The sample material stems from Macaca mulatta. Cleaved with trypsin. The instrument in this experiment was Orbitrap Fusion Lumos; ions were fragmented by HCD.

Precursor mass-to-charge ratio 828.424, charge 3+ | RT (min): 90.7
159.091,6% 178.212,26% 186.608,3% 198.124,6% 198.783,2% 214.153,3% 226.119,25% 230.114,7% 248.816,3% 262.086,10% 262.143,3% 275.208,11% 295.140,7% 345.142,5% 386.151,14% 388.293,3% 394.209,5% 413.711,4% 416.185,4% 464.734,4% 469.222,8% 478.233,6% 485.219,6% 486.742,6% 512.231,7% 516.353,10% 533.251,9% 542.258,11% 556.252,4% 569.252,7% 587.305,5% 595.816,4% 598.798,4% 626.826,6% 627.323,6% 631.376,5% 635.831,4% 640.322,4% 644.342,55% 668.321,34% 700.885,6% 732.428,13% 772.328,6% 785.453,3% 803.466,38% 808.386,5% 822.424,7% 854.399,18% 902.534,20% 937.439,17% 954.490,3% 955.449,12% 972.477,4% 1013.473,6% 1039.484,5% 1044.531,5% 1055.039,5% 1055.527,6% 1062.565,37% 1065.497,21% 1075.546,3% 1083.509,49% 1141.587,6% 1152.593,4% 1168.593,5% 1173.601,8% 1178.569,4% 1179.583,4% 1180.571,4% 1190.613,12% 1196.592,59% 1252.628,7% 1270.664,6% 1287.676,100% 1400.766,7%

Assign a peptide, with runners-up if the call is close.
TC(cam)IHGVWTQLPQC(cam)VATDQLKK
Reliability: 0.99

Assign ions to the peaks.
y11 at 1287.676, b10 at 1196.592, y11(2+) at 644.342, b9 at 1083.509, y7 at 803.466, y9 at 1062.565, b6 at 668.321, int. PQ at 226.119, b9-18 at 1065.497, y8 at 902.534, b7 at 854.399, b8-18 at 937.439, int. PQC(cam) at 386.151, y6 at 732.428, b8 at 955.449, b9(2+) at 542.258, y2 at 275.208, b2 at 262.086, y4 at 516.353, b9-18(2+) at 533.251, y10-17 at 1173.601, b8-18(2+) at 469.222, precursor-18(3+) at 822.424, b5 at 569.252, y12 at 1400.766, b4 at 512.231, int. TQ at 230.114, int. PQC(cam)V at 485.219, imm(W) at 159.091, int. PQ-28 at 198.124, y12(2+) at 700.885, b8(2+) at 478.233, a10 at 1168.593, int. TDQ at 345.142, y10-17(2+) at 587.305, y5 at 631.376, b18-18(2+) at 1039.484, a6 at 640.322, b10(2+) at 598.798, y11-17(2+) at 635.831, y10(2+) at 595.816, y3 at 388.293, y7-18 at 785.453

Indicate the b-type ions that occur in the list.
b2, b4, b5, b6, b7, b8, b9 and b10.

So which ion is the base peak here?
The identity of the m/z 1287.676 peak is y11: the last 11 residues (PQCVATDQLKK), charge 1+.